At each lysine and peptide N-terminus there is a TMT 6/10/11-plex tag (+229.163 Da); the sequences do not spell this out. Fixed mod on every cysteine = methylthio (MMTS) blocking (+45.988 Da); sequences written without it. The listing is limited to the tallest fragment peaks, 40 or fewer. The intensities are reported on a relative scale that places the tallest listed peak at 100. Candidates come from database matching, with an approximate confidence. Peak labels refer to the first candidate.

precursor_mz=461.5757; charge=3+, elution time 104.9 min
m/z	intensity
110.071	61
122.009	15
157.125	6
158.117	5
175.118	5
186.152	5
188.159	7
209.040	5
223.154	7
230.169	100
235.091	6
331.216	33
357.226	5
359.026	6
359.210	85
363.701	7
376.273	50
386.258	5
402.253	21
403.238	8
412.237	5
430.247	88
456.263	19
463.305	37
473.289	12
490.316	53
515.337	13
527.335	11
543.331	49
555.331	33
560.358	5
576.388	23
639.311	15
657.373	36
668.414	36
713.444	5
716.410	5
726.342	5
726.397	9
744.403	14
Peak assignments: 376.273 y1+; 490.316 y2+; 639.311 y3+; 726.342 y4+; 359.210 b1+; 430.247 b2+; 543.331 b3+; 657.373 b4+; 744.403 b5+; 473.289 y2-NH3+; 412.237 b2-H2O+; 726.397 b5-H2O+; 331.216 a1+; 402.253 a2+; 515.337 a3+; 716.410 a5+; 230.169 tag ion
Rank 1: EALNSCNK
Confidence: 0.99
Could also be: none close
Modifications: only the fixed ones; Chemical formula: C51[13C]8H101N13[15N]2O18S2; Theoretical neutral mass: 1381.7100 Da; Matched intensity: 65%; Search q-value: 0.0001

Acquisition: Organisms in this study: Mus musculus and Rattus norvegicus. Enzyme used for proteolysis: trypsin. MS/MS acquired on Q Exactive HF.